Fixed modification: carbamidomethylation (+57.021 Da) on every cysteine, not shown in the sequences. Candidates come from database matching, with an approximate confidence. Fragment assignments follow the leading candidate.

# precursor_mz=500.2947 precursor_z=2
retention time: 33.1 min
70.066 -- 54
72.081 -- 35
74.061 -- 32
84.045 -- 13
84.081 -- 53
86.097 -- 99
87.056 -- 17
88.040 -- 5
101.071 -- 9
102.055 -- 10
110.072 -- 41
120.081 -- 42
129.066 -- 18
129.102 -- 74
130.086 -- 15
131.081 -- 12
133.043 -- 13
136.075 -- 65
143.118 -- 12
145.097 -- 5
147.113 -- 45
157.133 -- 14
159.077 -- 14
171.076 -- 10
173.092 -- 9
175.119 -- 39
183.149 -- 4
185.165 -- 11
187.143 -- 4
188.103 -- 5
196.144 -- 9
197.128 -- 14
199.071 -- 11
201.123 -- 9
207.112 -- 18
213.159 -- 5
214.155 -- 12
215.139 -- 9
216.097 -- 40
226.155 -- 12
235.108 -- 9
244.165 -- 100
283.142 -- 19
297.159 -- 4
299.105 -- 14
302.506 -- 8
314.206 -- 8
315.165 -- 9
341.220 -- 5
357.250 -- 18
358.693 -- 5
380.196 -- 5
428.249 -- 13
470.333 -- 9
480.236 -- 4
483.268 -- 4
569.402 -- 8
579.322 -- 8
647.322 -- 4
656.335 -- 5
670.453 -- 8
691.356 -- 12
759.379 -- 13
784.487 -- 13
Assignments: y1 +K (147.11), y2 +P (244.17), y3 +I (357.25), y4 +I (470.33), y5 +V (569.40), y6 +T (670.45), y7 +N (784.49), b2 +TN (216.10), y1-H2O (129.10), y1-NH3 (130.09), y2-H2O (226.16), b2-NH3 (199.07), a1 (74.06), a2 (188.10), internal-VI-CO (185.17), internal-TV (201.12), internal-VI (213.16), internal-TVI (314.21), internal-NTV (315.17), internal-NTVI (428.25), Imm-P (70.07), Imm-V (72.08), Imm-K-NH3 (84.08), Imm-L/I (86.10), Imm-N (87.06)
ID: TNNTVIIPK [almost certain]
Modifications: none
Calculated monoisotopic mass: 998.5760 Da
Matched intensity: 57%
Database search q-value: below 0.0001
Source protein: Band 7 domain-containing protein (100123383, A0A7M7H6Q2)
Location: 302-310

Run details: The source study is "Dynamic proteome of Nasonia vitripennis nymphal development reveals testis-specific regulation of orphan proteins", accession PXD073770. Species sampled: Nasonia vitripennis. Proteolysis was carried out with trypsin. Acquisition instrument: Q Exactive HF.